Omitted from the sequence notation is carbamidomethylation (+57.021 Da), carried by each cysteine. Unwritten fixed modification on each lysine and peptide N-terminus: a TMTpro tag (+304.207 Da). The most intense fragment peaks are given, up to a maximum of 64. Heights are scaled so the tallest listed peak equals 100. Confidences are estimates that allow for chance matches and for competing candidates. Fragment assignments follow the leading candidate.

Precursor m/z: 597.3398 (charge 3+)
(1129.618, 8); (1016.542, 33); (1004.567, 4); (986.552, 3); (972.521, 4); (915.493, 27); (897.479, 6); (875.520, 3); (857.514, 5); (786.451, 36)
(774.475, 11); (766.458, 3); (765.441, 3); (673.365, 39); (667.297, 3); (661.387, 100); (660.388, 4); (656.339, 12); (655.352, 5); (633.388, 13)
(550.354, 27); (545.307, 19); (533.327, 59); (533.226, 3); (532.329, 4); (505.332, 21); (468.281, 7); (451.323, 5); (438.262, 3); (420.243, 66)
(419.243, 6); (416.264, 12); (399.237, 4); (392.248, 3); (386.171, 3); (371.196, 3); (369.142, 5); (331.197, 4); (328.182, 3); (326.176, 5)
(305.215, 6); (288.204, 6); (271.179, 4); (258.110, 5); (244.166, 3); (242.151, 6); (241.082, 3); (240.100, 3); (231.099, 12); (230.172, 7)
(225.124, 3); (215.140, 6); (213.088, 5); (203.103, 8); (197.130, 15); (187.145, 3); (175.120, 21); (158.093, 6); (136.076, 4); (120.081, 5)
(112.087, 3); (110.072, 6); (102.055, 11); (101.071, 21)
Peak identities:
101.071 → imm Q
102.055 → imm E
112.087 → imm R-NH3
158.093 → y1-NH3
175.120 → y1
187.145 → internal IT-CO
197.130 → internal IT-H2O
203.103 → internal TE-CO
213.088 → internal TE-H2O
215.140 → internal IT
231.099 → internal TE
240.100 → internal QE-H2O
242.151 → internal LQ
258.110 → internal QE
271.179 → y2-NH3
288.204 → y2
305.215 → tag ion
328.182 → y5-H2O++
371.196 → internal EIQ
386.171 → internal QEQ
392.248 → a1
399.237 → y3-NH3
416.264 → y3
420.243 → b1
505.332 → a2
533.327 → b2
545.307 → y4
633.388 → a3
655.352 → y5-H2O
656.339 → y5-NH3
661.387 → b3
673.365 → y5
774.475 → b4
786.451 → y6
857.514 → b5-H2O
875.520 → b5
897.479 → y7-H2O
915.493 → y7
986.552 → b6-H2O
1004.567 → b6
1016.542 → y8
1129.618 → y9
Leading candidate: DLQITEIQEQLR (0.99)
Modified residues: only the fixed ones
Share of listed intensity explained: 84%
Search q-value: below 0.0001
From protein: BRCA1-associated protein (Brap, Q99MP8)
Location: 522-533
Taxon: Mus musculus
Measured neutral mass: 1788.998 Da

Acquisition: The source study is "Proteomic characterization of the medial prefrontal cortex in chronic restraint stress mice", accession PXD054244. The sample material stems from Mus musculus. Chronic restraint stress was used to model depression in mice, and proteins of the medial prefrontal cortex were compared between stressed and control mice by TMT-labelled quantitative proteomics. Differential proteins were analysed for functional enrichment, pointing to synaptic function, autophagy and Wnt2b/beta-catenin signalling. Conditions of this sample: material: medial prefrontal cortex. Digestion protease: trypsin. Spectrometer: Orbitrap Fusion Lumos.